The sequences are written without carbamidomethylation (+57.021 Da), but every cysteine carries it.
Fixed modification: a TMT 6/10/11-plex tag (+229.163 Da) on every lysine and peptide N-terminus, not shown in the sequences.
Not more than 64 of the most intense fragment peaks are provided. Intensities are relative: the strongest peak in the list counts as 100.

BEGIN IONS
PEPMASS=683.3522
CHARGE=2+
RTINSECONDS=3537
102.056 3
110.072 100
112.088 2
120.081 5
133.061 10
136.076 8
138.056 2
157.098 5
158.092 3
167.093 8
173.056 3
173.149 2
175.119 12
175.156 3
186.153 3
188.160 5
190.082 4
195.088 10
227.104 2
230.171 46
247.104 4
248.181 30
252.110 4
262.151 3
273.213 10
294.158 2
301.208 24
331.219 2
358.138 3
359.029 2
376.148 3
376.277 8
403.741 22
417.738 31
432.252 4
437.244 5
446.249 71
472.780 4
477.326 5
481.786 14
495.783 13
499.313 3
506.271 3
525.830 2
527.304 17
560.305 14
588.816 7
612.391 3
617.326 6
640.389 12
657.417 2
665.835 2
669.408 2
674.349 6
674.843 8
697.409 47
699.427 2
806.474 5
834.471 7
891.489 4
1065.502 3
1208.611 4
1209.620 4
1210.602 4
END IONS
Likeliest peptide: APELGHGVEGGN
Conf.: confident, 99%
Mods: only the fixed ones
Elemental formula: C55[13C]4H93N16[15N]O20
Calculated mass: 1364.6887 Da
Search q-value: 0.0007
Precursor neutral mass: 1364.690 Da
Order not shown by the fragments: P2-E3
Assignments:
immonium E: 102.056
immonium H: 110.072
y(1): 133.061
internal-GV: 157.098
internal-GH-CO: 167.093
y(2)-NH3: 173.056
y(2): 190.082
internal-GH: 195.088
internal-PE: 227.104
cleaved tag: 230.171
y(3): 247.104
internal-GHG: 252.110
a(1): 273.213
internal-HGV: 294.158
b(1): 301.208
y(4)-H2O: 358.138
y(4): 376.148
b(6)++: 417.738
b(7)-H2O++: 437.244
b(7)++: 446.249
b(8)++: 495.783
a(3): 499.313
b(3): 527.304
b(9)++: 560.305
b(10)++: 588.816
a(4): 612.391
b(11)++: 617.326
b(4): 640.389
p-H2O++: 674.349
p-NH3++: 674.843
b(5): 697.409
a(6): 806.474
b(6): 834.471
b(7): 891.489
y(11): 1065.502

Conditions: The sample was sourced from Bos taurus. Experimental condition: material: serum. The sample was digested using trypsin. MS used: Q Exactive.